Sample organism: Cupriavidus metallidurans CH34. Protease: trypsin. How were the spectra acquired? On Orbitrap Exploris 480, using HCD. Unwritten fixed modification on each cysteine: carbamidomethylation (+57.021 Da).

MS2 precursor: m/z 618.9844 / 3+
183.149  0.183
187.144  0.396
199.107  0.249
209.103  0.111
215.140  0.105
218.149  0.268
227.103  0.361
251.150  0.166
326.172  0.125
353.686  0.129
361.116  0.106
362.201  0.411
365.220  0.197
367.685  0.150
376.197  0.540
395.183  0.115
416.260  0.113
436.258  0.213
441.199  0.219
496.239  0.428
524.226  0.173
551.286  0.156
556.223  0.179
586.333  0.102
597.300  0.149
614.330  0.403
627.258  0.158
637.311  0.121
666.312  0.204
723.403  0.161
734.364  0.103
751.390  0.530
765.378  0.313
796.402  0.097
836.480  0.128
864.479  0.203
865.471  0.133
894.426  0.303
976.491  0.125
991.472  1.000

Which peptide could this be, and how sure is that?
#1 KVEWAHLPEVDDAFAK - 99%

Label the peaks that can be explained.
218.149 is y2+, 365.220 is y3+, 436.258 is y4+, 551.286 is y5+, 666.312 is y6+, 765.378 is y7+, 894.426 is y8+, 991.472 is y9+, 496.239 is y9++, 614.330 is b5+, 751.390 is b6+, 376.197 is b6++, 864.479 is b7+, 597.300 is b5-NH3+, 734.364 is b6-NH3+, 367.685 is b6-NH3++, 586.333 is a5+, 836.480 is a7+, 199.107 is int PE-CO, 209.103 is int AH, 227.103 is int PE, 251.150 is int HL, 326.172 is int PEV, 395.183 is int WAH, 441.199 is int PEVD, 524.226 is int EWAH, 556.223 is int PEVDD